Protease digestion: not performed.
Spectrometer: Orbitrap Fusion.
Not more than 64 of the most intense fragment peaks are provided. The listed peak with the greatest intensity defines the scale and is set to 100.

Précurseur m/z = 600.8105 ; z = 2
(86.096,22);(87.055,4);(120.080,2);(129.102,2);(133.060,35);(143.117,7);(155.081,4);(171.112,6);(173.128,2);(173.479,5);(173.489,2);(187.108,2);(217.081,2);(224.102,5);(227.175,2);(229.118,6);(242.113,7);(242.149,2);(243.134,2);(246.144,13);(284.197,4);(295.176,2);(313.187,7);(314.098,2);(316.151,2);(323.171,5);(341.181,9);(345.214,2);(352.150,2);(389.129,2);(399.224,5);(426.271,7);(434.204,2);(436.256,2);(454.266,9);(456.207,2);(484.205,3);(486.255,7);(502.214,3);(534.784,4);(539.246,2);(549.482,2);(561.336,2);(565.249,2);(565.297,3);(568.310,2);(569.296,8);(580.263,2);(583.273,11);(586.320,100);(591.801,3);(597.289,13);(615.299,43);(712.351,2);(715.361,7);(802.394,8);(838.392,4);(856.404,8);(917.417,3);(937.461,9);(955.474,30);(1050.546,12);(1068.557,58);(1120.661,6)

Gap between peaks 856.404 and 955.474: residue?
Spacing 99.070 -> valine (V), residue mass 99.068.

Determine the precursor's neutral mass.
By the relation M = (m/z − 1.00728) × 2, M is 1199.606 Da.

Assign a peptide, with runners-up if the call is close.
1) GLLDSEPGSVLN: 99%

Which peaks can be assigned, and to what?
L/I immonium 86.096, N immonium 87.055, y1 133.060, a2 143.117, internal PG 155.081, b2 171.112, internal SV 187.108, internal SE 217.081, internal PGS-H2O 224.102, internal LL 227.175, y2-NH3 229.118, internal PGS 242.113, y2 246.144, b3 284.197, internal LDS 316.151, internal PGSV 341.181, y3 345.214, b4 399.224, internal PGSVL 454.266, b5 486.255, y6-H2O 568.310, y6-NH3 569.296, y6 586.320, parent-H2O^2 591.801, b6-H2O 597.289, b6 615.299, b7 712.351, y7 715.361, y8 802.394, b9-H2O 838.392, b9 856.404, y9 917.417, b10-H2O 937.461, b10 955.474, b11-H2O 1050.546, b11 1068.557